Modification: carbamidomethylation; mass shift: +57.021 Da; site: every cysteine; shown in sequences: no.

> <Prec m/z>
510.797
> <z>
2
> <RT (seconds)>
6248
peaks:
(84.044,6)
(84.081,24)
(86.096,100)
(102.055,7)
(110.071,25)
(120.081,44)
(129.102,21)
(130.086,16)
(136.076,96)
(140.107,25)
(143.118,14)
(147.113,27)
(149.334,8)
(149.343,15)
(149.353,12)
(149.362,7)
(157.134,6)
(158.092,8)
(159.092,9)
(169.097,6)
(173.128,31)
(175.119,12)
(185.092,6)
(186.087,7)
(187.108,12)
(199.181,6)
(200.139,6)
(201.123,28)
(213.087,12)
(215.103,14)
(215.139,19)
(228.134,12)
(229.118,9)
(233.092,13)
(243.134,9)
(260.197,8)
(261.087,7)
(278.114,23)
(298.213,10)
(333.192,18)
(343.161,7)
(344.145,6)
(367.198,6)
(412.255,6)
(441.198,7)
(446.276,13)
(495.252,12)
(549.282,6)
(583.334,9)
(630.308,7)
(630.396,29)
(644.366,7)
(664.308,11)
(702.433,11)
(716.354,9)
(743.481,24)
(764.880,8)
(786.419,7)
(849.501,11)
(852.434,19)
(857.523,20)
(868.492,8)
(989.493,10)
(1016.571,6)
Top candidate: YNIK(+56.03)LWK
How sure: good
Calculated mass: 1019.5804 Da
Backbone bonds with an ion: 6 of 6
Precursor neutral mass: 1019.579 Da
Residues the ladder does not order: none
Interpreted peaks: 147.11 (y1), 333.19 (y2), 446.28 (y3), 630.40 (y4), 743.48 (y5), 857.52 (y6), 278.11 (b2), 129.10 (y1-H2O), 130.09 (y1-NH3), 261.09 (b2-NH3), 412.26 (internal-NIK(+56.03)), 84.08 (immonium K-NH3), 86.10 (immonium L/I), 136.08 (immonium Y), 159.09 (immonium W)

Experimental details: The study covers Escherichia coli and Homo sapiens. The protease here was trypsin. Fragmentation: HCD; instrument: Orbitrap Eclipse.